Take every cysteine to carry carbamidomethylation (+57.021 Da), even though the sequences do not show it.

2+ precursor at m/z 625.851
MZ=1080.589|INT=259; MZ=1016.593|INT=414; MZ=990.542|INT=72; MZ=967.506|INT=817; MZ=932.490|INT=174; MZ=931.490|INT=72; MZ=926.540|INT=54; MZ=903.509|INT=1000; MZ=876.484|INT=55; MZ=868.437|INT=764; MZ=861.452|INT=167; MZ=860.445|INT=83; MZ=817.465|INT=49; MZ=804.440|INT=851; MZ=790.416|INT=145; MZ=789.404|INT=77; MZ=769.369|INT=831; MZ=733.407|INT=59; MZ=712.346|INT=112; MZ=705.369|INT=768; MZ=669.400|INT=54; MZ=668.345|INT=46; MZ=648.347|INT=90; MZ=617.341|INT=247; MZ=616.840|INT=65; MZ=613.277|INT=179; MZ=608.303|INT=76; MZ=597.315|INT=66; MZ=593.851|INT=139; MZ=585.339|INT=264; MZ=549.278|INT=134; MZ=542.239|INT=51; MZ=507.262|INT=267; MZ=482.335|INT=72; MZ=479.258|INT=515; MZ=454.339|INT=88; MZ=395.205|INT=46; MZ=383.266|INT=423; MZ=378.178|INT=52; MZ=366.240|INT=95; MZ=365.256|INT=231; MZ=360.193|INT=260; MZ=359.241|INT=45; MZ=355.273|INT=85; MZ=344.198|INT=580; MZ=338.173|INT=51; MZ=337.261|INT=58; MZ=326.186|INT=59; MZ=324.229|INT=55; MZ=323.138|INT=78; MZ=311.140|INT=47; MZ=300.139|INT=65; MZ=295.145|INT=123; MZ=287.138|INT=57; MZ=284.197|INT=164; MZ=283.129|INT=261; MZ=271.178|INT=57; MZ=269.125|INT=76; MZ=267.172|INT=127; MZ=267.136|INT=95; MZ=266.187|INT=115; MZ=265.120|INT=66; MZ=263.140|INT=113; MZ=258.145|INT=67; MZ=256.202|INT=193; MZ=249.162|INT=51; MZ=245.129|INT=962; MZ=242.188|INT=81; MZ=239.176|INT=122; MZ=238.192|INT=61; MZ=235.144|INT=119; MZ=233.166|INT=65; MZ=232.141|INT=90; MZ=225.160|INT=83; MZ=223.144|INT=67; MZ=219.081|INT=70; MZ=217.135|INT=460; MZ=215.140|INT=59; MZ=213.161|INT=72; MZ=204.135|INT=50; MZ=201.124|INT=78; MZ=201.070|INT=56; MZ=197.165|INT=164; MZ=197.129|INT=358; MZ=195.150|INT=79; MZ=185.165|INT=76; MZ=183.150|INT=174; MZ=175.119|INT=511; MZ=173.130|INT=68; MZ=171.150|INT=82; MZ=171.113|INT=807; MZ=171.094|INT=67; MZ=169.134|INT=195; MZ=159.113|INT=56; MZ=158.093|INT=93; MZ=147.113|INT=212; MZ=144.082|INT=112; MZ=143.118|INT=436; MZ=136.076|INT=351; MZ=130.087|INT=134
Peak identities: y1+ +R = 175.119 | y2+ +G = 232.141 | y3+ +Y = 395.205 | y4+ +M[Oxidation] = 542.239 | y5+ +A = 613.277 | y6+ +V = 712.346 | y7+ +G = 769.369 | y8+ +V = 868.437 | y9+ +V = 967.506 | y10+ +L = 1080.589 | b1+ +[Acetyl]-K = 171.113 | b2+ +L = 284.197 | b3+ +V = 383.266 | b4+ +V = 482.335 | y1-NH3+ = 158.093 | y3-NH3+ = 378.178 | y5-CH4SO+ = 549.278 | y6-CH4SO+ = 648.347 | y7-CH4SO+ = 705.369 | y8-CH4SO+ = 804.440 | y9-CH4SO+ = 903.509 | y10-CH4SO+ = 1016.593 | b2-H2O+ = 266.187 | b2-NH3+ = 267.172 | b3-H2O+ = 365.256 | b3-NH3+ = 366.240 | a1+ = 143.118 | a2+ = 256.202 | a3+ = 355.273 | a4+ = 454.339 | p-CH4SO++ = 593.851 | p-H2O++ = 616.840 | p-NH3++ = 617.341 | immonium Y = 136.076
Call: [Acetyl]-KLVVGVAM[Oxidation]YGR
Posterior probability: 0.90
Molecular formula: C56H95N15O15S
Calculated mass: 1249.6853 Da
Intensity explained: 55%
Bonds covered: 10 of 10
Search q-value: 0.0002
Precursor neutral mass: 1249.687 Da
Order taken from the database: none

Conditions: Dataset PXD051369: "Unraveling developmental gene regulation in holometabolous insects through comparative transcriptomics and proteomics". The biological material was derived from Bombyx mori. Experimental condition: material: whole animal; time: pupa, day 3 post-pupation; stage: pupa. Enzymatic digestion was performed using trypsin. How were the spectra acquired? On Orbitrap Exploris 480, using HCD.